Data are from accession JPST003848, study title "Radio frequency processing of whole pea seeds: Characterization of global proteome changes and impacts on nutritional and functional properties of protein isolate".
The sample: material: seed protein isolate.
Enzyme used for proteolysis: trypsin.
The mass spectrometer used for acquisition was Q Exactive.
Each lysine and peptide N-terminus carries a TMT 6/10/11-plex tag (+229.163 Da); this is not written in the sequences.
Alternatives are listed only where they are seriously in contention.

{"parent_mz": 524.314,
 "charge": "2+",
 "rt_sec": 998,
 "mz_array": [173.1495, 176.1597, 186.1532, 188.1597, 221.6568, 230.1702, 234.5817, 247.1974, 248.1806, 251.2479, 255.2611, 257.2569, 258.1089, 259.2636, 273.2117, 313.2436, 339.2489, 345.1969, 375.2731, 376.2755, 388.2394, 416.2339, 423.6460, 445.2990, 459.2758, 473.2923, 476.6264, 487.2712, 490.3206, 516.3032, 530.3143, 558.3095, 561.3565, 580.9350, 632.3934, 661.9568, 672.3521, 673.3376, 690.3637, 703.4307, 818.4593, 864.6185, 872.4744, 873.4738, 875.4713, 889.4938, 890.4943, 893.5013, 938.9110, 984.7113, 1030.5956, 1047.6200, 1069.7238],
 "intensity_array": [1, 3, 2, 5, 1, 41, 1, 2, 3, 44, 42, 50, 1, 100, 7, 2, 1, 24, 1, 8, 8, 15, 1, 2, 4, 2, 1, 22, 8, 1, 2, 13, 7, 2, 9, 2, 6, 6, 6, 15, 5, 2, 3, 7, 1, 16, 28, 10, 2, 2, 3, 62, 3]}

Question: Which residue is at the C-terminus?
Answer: The residue is glycine (G).

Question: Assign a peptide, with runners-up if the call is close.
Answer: DAAAGKG (good)

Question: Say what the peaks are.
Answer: 490.3206 (y3), 561.3565 (y4), 632.3934 (y5), 703.4307 (y6), 345.1969 (b1), 416.2339 (b2), 487.2712 (b3), 558.3095 (b4), 473.2923 (y3-NH3), 388.2394 (a2), 459.2758 (a3), 530.3143 (a4), 1047.6200 (p), 230.1702 (intact tag)